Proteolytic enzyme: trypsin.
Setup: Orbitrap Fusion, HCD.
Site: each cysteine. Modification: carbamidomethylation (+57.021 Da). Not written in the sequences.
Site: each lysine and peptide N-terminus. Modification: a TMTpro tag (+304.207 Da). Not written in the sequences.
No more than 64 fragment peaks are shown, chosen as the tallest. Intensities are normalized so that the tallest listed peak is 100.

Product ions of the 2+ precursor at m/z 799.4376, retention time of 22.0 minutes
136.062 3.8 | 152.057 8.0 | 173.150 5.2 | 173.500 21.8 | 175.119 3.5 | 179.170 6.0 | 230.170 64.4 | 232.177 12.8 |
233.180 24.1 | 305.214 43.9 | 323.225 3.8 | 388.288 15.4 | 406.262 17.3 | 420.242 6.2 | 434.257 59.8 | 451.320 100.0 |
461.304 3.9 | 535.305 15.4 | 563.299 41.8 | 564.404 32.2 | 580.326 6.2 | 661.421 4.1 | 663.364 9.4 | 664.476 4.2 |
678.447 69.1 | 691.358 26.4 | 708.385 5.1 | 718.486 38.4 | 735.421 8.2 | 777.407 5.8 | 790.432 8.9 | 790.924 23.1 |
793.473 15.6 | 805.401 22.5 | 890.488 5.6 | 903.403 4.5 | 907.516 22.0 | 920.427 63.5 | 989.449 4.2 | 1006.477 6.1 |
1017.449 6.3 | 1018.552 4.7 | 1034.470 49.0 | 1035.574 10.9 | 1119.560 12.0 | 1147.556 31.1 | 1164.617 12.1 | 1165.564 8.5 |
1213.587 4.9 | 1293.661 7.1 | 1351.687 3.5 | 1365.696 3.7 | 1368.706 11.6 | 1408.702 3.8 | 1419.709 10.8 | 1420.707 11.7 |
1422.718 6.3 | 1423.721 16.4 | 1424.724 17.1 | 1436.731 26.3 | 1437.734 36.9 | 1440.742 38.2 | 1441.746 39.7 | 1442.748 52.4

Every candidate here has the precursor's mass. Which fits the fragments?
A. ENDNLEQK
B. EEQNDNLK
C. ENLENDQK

The answer is B. b and y ions that find a matching peak: 4 for A, 14 for B and 5 for C.

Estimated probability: 0.99
Labelled peaks: 451.32 y1+ +K, 564.40 y2+ +L, 678.45 y3+ +N, 793.47 y4+ +D, 907.52 y5+ +N, 1035.57 y6+ +Q, 1164.62 y7+ +E, 434.26 b1+ +E, 563.30 b2+ +E, 691.36 b3+ +Q, 805.40 b4+ +N, 920.43 b5+ +D, 1034.47 b6+ +N, 1147.56 b7+ +L, 661.42 y3-NH3+, 890.49 y5-NH3+, 1018.55 y6-NH3+, 903.40 b5-NH3+, 1017.45 b6-NH3+, 406.26 a1+, 535.31 a2+, 663.36 a3+, 777.41 a4+, 1006.48 a6+, 1119.56 a7+, 790.43 p-H2O++, 790.92 p-NH3++, 305.21 intact tag